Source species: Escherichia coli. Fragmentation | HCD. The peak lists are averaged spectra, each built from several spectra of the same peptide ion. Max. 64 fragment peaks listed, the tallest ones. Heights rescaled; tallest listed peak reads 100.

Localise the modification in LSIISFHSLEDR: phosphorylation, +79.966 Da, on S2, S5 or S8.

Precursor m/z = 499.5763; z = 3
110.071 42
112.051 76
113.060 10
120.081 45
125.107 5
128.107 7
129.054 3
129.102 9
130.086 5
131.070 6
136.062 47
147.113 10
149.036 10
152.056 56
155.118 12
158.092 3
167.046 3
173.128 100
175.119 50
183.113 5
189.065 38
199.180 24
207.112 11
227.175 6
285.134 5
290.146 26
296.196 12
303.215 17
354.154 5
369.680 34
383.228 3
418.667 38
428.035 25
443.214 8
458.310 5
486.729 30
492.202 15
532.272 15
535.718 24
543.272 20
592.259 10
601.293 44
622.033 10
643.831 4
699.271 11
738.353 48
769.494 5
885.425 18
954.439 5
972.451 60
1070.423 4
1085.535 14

The peptide is LSIISFHS(+79.97)LEDR; the site is S8. There is a fit between y_6^2 at 418.667, y_7^2 at 492.202 and y_5 at 699.271 and S8, and none between y_6^2 at 418.667, y_7^2 at 492.202 and y_5 at 699.271 and S5. What is seen for y_6^2 at 418.667, y_7^2 at 492.202 and y_8^2 at 535.718 fits S8 and does not fit S2.

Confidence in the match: high, 99%
Labelled peaks:
175.119,y_1
290.146,y_2
532.272,y_4
699.271,y_5
418.667,y_6^2
492.202,y_7^2
1070.423,y_8
535.718,y_8^2
592.259,y_9^2
158.092,y_1-17
601.293,y_5-98
738.353,y_6-98
369.680,y_6-98^2
885.425,y_7-98
443.214,y_7-98^2
972.451,y_8-98
486.729,y_8-98^2
1085.535,y_9-98
543.272,y_9-98^2
183.113,b_2-18
296.196,b_3-18
173.128,a_2
199.180,II-28 internal
227.175,II internal
285.134,FH internal
110.071,imm H
120.081,imm F